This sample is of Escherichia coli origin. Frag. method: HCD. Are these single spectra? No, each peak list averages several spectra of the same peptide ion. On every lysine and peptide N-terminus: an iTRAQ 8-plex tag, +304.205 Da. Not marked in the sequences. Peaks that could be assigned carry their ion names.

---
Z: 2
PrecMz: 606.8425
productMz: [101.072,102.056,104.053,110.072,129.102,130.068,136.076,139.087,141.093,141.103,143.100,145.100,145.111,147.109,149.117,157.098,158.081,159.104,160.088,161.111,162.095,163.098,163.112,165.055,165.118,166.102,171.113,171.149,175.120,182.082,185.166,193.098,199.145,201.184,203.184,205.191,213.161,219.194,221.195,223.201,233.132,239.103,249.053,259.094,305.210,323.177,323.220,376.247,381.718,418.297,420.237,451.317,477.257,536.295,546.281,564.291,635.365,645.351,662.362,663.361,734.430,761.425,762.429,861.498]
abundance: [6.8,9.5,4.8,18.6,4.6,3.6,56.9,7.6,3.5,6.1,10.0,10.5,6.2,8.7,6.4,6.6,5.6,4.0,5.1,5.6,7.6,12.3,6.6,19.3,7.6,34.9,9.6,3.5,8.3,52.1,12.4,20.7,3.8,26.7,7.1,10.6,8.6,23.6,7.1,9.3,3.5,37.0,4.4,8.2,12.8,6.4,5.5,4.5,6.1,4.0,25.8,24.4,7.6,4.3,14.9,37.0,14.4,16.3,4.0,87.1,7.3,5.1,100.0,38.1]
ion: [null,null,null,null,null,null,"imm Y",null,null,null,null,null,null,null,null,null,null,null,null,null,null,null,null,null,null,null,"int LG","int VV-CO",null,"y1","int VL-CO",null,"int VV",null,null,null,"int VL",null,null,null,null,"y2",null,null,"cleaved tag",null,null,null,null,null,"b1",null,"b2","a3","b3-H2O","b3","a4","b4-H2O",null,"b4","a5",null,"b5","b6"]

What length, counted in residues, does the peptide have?
9 residues.

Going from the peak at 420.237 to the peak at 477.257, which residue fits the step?
The interval measures 57.020 and matches glycine (G), residue mass 57.021.

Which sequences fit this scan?
DGSVVVLGY
Chance of being right: 0.99

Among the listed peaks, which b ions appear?
b1, b2, b3, b4, b5 and b6.